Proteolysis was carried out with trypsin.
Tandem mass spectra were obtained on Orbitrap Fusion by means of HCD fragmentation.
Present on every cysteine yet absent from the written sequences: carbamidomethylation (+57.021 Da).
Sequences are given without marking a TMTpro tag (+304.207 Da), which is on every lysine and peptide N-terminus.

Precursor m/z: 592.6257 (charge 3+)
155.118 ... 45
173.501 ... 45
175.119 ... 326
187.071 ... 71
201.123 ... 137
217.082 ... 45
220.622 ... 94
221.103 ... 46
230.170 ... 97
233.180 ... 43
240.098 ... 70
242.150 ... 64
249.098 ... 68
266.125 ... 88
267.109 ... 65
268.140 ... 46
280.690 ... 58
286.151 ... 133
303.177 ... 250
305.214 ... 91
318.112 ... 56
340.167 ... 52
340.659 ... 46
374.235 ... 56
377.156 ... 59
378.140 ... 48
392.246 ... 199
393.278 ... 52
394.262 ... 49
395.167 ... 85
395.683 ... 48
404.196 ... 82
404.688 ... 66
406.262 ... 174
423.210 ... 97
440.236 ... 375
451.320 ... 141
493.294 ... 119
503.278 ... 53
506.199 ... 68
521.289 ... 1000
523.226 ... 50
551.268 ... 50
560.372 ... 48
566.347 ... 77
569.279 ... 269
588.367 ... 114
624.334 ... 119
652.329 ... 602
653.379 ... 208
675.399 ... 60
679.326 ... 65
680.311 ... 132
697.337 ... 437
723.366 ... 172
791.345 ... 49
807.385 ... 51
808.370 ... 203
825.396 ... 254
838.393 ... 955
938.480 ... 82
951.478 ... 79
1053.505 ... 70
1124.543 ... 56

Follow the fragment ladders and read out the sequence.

The 3+ precursor ion, m/z 592.6257, has neutral mass 1774.855 Da.

y series from the C-terminal end, starting value H2O + H+ (19.018):
y1 175.119: +156.101 = R
y2 303.177: +128.058 = Q
y3 440.236: +137.059 = H
y4 569.279: +129.043 = E
y5 697.337: +128.058 = Q
y6 825.396: +128.059 = Q
y7 938.480: +113.084 = L/I
y8 1053.505: +115.025 = D
y9 1124.543: +71.038 = A
Last y ion to whole peptide (MH+): 651.32 = an unread stretch

Starting from a proton (1.007), the b series reads from the N-terminus:
b1 392.246: +391.239 = S with the terminal +304.21
b2 521.289: +129.043 = E
b3 652.329: +131.040 = M
b4 723.366: +71.037 = A
b5 838.393: +115.027 = D
b6 951.478: +113.085 = L/I

SEMADLQQEHQR is the matched peptide, and its calculated mass is 1774.859 Da. These steps cannot tell L from I.

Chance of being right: 99%
Annotation:
m/z 175.119: y1
m/z 187.071: internal AD
m/z 220.622: y3^2
m/z 242.150: internal LQ
m/z 249.098: internal EH-18
m/z 266.125: internal HQ
m/z 267.109: internal EH
m/z 286.151: y2-17
m/z 303.177: y2
m/z 305.214: tag ion
m/z 318.112: internal MAD
m/z 340.167: y5-18^2
m/z 340.659: y5-17^2
m/z 377.156: internal QEH-18
m/z 392.246: b1
m/z 395.167: internal QEH
m/z 404.196: y6-18^2
m/z 404.688: y6-17^2
m/z 423.210: y3-17
m/z 440.236: y3
m/z 493.294: a2
m/z 503.278: b2-18
m/z 521.289: b2
m/z 523.226: internal QQEH
m/z 551.268: y4-18
m/z 569.279: y4
m/z 624.334: a3
m/z 652.329: b3
m/z 679.326: y5-18
m/z 680.311: y5-17
m/z 697.337: y5
m/z 723.366: b4
m/z 807.385: y6-18
m/z 808.370: y6-17
m/z 825.396: y6
m/z 838.393: b5
m/z 938.480: y7
m/z 951.478: b6
m/z 1053.505: y8
m/z 1124.543: y9